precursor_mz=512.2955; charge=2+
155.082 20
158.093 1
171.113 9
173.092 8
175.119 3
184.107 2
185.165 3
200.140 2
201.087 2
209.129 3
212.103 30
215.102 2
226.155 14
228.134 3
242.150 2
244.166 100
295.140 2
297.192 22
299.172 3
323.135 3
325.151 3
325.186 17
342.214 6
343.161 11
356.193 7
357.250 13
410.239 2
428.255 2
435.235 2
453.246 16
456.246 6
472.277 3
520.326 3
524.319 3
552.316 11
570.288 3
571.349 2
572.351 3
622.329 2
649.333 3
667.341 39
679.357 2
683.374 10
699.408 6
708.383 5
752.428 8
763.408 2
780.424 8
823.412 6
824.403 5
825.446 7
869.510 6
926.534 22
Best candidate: PGGLQVDIPK 99%
Modified residues: none; Theoretical neutral mass: 1022.5760 Da; Cleavages seen: 8 of 9
Peak labels:
155.082 20 <b2>
158.093 1 <?>
171.113 9 <internal-GL>
173.092 8 <?>
175.119 3 <?>
184.107 2 <a3>
185.165 3 <?>
200.140 2 <internal-QV-CO>
201.087 2 <?>
209.129 3 <?>
212.103 30 <b3>
215.102 2 <internal-VD>
226.155 14 <y2-H2O>
228.134 3 <internal-QV>
242.150 2 <internal-LQ>
244.166 100 <y2>
295.140 2 <?>
297.192 22 <a4>
299.172 3 <internal-GLQ>
323.135 3 <?>
325.151 3 <?>
325.186 17 <b4>
342.214 6 <?>
343.161 11 <internal-QVD>
356.193 7 <internal-GGLQ>
357.250 13 <y3>
410.239 2 <?>
428.255 2 <?>
435.235 2 <b5-H2O>
453.246 16 <b5>
456.246 6 <internal-LQVD>
472.277 3 <y4>
520.326 3 <?>
524.319 3 <a6>
552.316 11 <b6>
570.288 3 <?>
571.349 2 <y5>
572.351 3 <?>
622.329 2 <?>
649.333 3 <b7-H2O>
667.341 39 <b7>
679.357 2 <?>
683.374 10 <?>
699.408 6 <y6>
708.383 5 <?>
752.428 8 <a8>
763.408 2 <?>
780.424 8 <b8>
823.412 6 <?>
824.403 5 <?>
825.446 7 <?>
869.510 6 <y8>
926.534 22 <y9>

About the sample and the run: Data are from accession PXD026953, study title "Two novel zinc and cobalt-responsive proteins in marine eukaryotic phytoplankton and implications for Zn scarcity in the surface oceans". Experimental condition: organism: Thalassiosira pseudonana; strain: CCMP1335; material: whole cells; treatment: cobalt added (no zinc); time: log phase; medium: EDTA-buffered trace metal seawater medium. Peptides were generated by digestion with trypsin. Note that the instrument was Q Exactive.